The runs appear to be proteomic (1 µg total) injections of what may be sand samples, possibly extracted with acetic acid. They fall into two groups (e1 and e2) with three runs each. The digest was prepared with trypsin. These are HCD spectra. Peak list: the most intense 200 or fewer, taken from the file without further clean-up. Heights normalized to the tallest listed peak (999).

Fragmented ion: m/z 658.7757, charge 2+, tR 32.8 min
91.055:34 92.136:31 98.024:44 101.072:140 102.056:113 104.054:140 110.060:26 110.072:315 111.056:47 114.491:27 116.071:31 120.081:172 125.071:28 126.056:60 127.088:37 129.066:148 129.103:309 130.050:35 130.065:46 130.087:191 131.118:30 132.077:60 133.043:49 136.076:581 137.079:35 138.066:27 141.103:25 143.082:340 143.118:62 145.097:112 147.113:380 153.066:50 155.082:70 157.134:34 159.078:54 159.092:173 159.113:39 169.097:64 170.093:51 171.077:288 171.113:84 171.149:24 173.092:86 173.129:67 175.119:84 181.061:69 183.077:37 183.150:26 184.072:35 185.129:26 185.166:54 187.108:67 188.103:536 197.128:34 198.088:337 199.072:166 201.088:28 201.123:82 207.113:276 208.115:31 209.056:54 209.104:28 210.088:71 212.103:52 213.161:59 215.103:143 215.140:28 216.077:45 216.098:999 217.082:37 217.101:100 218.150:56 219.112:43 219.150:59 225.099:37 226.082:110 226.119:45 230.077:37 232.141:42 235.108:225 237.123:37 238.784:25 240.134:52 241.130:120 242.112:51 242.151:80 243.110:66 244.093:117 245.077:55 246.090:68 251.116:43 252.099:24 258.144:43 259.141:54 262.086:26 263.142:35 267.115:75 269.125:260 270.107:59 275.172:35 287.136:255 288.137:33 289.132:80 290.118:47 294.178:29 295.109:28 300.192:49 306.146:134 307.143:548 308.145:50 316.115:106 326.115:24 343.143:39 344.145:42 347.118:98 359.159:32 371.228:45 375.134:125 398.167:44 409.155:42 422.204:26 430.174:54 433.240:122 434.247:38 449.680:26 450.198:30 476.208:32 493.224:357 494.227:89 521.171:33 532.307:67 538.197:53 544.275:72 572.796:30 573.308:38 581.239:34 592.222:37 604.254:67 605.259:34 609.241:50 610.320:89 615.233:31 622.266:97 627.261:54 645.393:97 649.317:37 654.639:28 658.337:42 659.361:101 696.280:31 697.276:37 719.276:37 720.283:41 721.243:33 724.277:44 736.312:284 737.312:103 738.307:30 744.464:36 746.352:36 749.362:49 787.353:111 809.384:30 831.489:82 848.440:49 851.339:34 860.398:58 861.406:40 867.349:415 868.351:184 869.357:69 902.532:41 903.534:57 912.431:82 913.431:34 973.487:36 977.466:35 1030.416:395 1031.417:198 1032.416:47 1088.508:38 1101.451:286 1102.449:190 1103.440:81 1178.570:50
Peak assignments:
| m/z | ion |
|---|---|
| 147.113 | y1 +K |
| 307.143 | y2 +C[Carbamidomethyl] |
| 493.224 | y3 +W |
| 622.266 | y4 +E |
| 736.312 | y5 +N |
| 867.349 | y6 +M |
| 1030.416 | y7 +Y |
| 1101.451 | y8 +A |
| 216.098 | b2 +NT |
| 287.136 | b3 +A |
| 450.198 | b4 +Y |
| 581.239 | b5 +M |
| 129.103 | y1-H2O |
| 130.087 | y1-NH3 |
| 289.132 | y2-H2O |
| 290.118 | y2-NH3 |
| 604.254 | y4-H2O |
| 719.276 | y5-NH3 |
| 198.088 | b2-H2O |
| 199.072 | b2-NH3 |
| 269.125 | b3-H2O |
| 270.107 | b3-NH3 |
| 188.103 | a2 |
| 259.141 | a3 |
| 422.204 | a4 |
| 145.097 | internal-TA-CO |
| 155.082 | internal-TA-H2O |
| 173.092 | internal-TA |
| 207.113 | internal-AY-CO |
| 226.082 | internal-NE-H2O |
| 235.108 | internal-AY |
| 244.093 | internal-NE |
| 246.090 | internal-MN |
| 267.115 | internal-YM-CO |
| 295.109 | internal-YM |
| 347.118 | internal-WC[Carbamidomethyl] |
| 375.134 | internal-MNE |
| 409.155 | internal-YMN |
| 430.174 | internal-NEW |
| 538.197 | internal-YMNE |
| 102.056 | E immonium |
| 104.054 | M immonium |
| 133.043 | C(cam) immonium |
| 136.076 | Y immonium |
| 159.092 | W immonium |
| 137.079 | Y immonium isotope |
| 208.115 | internal-AY-CO isotope |
| 217.101 | b2 isotope |
| 288.137 | b3 isotope |
| 308.145 | y2 isotope |
| 494.227 | y3 isotope |
| 605.259 | y4-H2O isotope |
| 737.312 | y5 isotope |
| 868.351 | y6 isotope |
| 869.357 | y6 2nd isotope |
| 1031.417 | y7 isotope |
| 1032.416 | y7 2nd isotope |
| 1102.449 | y8 isotope |
Rank 1: NTAYMNEWC[Carbamidomethyl]K
Chance of being right: 99%
Other possibilities: nothing close
PTMs: carbamidomethylation on C9; Molecular formula: C56H81N15O18S2; Mass error: +3.3 ppm; Explained intensity: 58%; Backbone bonds with an ion: 8 of 9; Precursor neutral mass: 1315.537 Da; Order taken from the database: N1-T2
Another precursor seems to contribute: VDEAASVLVSAQK, 2+, precursor 658.86. Ions: b2 215.103, y2 275.172, b3 344.145, y4 433.240, y5 532.307, y6 645.393, y7 744.464, y9 902.532